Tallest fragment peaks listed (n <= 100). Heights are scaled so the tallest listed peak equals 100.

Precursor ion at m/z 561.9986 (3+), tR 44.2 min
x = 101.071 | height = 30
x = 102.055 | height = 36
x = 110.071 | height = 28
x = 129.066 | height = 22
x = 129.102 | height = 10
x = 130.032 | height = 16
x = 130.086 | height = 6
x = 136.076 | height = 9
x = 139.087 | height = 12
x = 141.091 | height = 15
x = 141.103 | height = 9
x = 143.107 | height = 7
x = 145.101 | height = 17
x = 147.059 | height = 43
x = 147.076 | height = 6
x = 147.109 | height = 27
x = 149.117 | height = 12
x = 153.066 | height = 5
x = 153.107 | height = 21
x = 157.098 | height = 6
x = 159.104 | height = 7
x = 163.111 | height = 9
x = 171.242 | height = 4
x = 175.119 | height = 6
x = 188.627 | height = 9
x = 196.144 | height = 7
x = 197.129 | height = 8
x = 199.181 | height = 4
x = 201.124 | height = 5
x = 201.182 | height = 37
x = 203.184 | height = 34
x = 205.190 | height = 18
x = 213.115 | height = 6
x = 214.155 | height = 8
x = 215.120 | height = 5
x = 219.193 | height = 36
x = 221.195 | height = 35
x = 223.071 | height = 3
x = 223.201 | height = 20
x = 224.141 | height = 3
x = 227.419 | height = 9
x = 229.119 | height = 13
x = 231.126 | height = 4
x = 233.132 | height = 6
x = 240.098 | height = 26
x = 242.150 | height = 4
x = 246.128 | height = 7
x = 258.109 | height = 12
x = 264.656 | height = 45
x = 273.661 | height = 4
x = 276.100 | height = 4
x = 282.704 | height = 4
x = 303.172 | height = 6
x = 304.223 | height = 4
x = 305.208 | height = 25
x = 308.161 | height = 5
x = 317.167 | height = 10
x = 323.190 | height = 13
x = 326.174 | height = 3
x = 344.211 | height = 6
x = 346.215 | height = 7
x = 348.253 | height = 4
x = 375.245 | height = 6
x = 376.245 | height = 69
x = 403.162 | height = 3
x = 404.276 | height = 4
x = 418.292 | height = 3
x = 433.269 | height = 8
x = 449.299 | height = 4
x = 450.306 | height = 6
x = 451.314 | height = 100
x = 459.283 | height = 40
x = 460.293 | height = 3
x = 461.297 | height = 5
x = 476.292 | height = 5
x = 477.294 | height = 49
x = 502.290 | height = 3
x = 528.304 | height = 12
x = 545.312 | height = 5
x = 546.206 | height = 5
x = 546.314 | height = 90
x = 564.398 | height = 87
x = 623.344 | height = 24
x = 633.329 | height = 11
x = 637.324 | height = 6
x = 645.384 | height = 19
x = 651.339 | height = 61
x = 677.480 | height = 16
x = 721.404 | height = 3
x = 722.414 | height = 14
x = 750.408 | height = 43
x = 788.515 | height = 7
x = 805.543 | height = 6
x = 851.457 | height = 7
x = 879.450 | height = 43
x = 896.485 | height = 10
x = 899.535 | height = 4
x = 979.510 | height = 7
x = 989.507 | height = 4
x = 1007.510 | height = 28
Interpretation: (itraq8)-ATC(pam)VEQILK(itraq8)
Confidence: highly likely, 90%
Mods: an iTRAQ 8-plex tag on the N-terminus, propionamide on C3 and an iTRAQ 8-plex tag on K9; Elemental formula: C60[13C]14H130N18[15N]2O21S; Calculated monoisotopic mass: 1682.9851 Da; Precursor mass error: -6.6 ppm; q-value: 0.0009; Measured neutral mass: 1682.974 Da; Residues the ladder does not order: none
Peak assignments: 451.314 y1 | 564.398 y2 | 282.704 y2²⁺ | 677.480 y3 | 805.543 y4 | 376.245 b1 | 477.294 b2 | 651.339 b3 | 750.408 b4 | 879.450 b5 | 1007.510 b6 | 788.515 y4-NH3 | 459.283 b2-H2O | 633.329 b3-H2O | 989.507 b6-H2O | 348.253 a1 | 449.299 a2 | 623.344 a3 | 722.414 a4 | 851.457 a5 | 979.510 a6 | 403.162 C(pam)VE internal | 101.071 Q immonium | 102.055 E immonium | 305.208 cleaved tag

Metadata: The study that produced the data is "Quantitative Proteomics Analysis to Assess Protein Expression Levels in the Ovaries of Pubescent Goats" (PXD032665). The sample under study is from Capra hircus. Conditions of this sample: strain: Anhui white goat; material: ovary; itraq mix: prepubertal and pubertal ovaries. Proteins were proteolysed with trypsin. Mass spectrometer used: Q Exactive HF.